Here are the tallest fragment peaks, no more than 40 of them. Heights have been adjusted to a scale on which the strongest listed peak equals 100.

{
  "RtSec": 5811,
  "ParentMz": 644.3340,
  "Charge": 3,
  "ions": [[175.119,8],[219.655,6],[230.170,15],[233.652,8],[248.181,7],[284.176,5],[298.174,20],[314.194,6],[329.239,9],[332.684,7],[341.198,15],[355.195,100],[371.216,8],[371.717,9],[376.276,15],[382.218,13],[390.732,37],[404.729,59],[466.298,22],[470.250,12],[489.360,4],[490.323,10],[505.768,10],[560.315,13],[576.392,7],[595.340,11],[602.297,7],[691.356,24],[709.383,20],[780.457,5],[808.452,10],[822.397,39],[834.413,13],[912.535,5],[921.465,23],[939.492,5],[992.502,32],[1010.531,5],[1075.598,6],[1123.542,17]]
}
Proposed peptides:
1) (tmt)-VHENVMAVMMNTLGR (prob. 99%)
PTMs: a TMT 6/10/11-plex tag on the N-terminus
Molecular formula: C78[13C]4H140N23[15N]O23S3
Share of listed intensity explained: 72%
Backbone bonds with an ion: 11 of 14
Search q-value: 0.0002
Protein's organism: Drosophila melanogaster
Peaks accounted for:
m/z 175.119: y1
m/z 560.315: y5
m/z 691.356: y6
m/z 822.397: y7
m/z 921.465: y8
m/z 992.502: y9
m/z 1123.542: y10
m/z 329.239: b1
m/z 466.298: b2
m/z 233.652: b2²⁺
m/z 595.340: b3
m/z 298.174: b3²⁺
m/z 709.383: b4
m/z 355.195: b4²⁺
m/z 808.452: b5
m/z 404.729: b5²⁺
m/z 939.492: b6
m/z 470.250: b6²⁺
m/z 1010.531: b7
m/z 505.768: b7²⁺
m/z 780.457: a5
m/z 230.170: whole tag

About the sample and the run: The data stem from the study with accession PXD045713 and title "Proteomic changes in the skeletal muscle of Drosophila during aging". organism=Drosophila melanogaster. Sample details: run type: fraction series; strain: w1118; material: thorax (skeletal muscle), male; mixed conditions: age 1 week and 8 weeks; fraction: 13. Enzymatic digestion was performed using trypsin. Instrument = Orbitrap Fusion; fragmentation = HCD.